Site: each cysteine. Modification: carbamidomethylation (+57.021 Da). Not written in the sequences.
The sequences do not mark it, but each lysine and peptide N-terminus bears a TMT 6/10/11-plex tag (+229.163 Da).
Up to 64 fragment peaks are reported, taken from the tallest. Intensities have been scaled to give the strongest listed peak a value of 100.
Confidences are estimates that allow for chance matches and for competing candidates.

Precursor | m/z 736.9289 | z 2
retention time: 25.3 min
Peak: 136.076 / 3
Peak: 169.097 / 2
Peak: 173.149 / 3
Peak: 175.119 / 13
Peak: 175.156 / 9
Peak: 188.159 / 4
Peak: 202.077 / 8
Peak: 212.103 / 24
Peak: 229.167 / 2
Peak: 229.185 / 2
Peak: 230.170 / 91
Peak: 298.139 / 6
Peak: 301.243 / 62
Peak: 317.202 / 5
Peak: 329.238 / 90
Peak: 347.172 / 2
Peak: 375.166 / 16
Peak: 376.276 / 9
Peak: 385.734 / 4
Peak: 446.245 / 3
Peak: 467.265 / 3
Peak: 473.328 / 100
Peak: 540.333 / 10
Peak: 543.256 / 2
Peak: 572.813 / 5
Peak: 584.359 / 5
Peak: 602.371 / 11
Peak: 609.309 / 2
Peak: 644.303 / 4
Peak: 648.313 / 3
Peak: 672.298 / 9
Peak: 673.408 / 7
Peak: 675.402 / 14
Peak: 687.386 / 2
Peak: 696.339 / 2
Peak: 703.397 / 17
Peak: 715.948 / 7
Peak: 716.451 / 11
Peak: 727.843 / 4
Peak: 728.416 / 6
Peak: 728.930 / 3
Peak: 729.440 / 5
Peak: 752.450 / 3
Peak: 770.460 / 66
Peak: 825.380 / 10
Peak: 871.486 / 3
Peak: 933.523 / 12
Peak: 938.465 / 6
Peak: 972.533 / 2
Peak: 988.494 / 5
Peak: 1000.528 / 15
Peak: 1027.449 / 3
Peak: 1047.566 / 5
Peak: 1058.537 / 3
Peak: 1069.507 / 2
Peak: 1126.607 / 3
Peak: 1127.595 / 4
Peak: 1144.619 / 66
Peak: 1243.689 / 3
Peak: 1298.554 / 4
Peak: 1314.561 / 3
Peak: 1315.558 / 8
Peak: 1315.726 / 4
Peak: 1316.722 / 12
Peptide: VPNYPAEPK [0.99]
Modifications: only the fixed ones
Elemental formula: C63[13C]8H111N13[15N]2O18
Share of listed intensity explained: 81%
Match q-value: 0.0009
Specificity: one end was not made by the enzyme
Residues the ladder does not order: none
Assigned peaks:
- 136.076: immonium Y
- 169.097: internal PA
- 212.103: internal PN
- 230.170: cleaved tag
- 298.139: internal PAE
- 301.243: a1
- 329.238: b1
- 375.166: internal PNY
- 376.276: y1
- 385.734: y5^2
- 467.265: y6^2
- 473.328: y2
- 540.333: b3
- 543.256: internal PNYPA
- 572.813: y8^2
- 584.359: y3-18
- 602.371: y3
- 672.298: internal PNYPAE
- 673.408: y4
- 675.402: a4
- 703.397: b4
- 728.416: parent-17^2
- 752.450: y5-18
- 770.460: y5
- 871.486: b6
- 933.523: y6
- 972.533: a7
- 1000.528: b7
- 1047.566: y7
- 1126.607: y8-18
- 1127.595: y8-17
- 1144.619: y8

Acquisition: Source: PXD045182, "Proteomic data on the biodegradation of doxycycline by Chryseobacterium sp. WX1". Taxon: Chryseobacterium sp. P567. Recorded for this sample: strain: WX1; material: cells; time: 24 h; medium: doxycycline degradation medium. Protein digestion was performed with trypsin. The instrument in this experiment was Orbitrap Exploris 480; ions were fragmented by HCD.